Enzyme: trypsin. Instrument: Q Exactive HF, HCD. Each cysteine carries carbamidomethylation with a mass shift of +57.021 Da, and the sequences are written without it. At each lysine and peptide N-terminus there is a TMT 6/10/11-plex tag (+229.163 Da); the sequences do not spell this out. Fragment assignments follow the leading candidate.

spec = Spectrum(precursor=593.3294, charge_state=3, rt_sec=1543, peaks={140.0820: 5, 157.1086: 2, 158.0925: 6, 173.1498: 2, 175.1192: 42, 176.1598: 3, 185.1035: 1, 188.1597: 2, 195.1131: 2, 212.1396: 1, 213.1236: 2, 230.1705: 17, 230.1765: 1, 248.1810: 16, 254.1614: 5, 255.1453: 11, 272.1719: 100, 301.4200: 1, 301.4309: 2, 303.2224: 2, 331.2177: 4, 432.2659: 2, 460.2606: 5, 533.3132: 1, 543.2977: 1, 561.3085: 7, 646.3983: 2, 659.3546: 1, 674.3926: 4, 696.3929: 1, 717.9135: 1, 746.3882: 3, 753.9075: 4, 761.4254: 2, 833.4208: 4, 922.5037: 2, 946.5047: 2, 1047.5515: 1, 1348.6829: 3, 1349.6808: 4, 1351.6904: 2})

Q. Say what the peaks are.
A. 175.1192 (y1), 272.1719 (y2), 331.2177 (b1), 460.2606 (b2), 561.3085 (b3), 674.3926 (b4), 761.4254 (b5), 696.3929 (b9^2), 753.9075 (b10^2), 157.1086 (y1-H2O), 158.0925 (y1-NH3), 254.1614 (y2-H2O), 255.1453 (y2-NH3), 543.2977 (b3-H2O), 303.2224 (a1), 432.2659 (a2), 533.3132 (a3), 646.3983 (a4), 659.3546 (internal GKED), 230.1705 (cleaved tag)

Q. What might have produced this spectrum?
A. TETLSSGKEDPR (confidence 99%)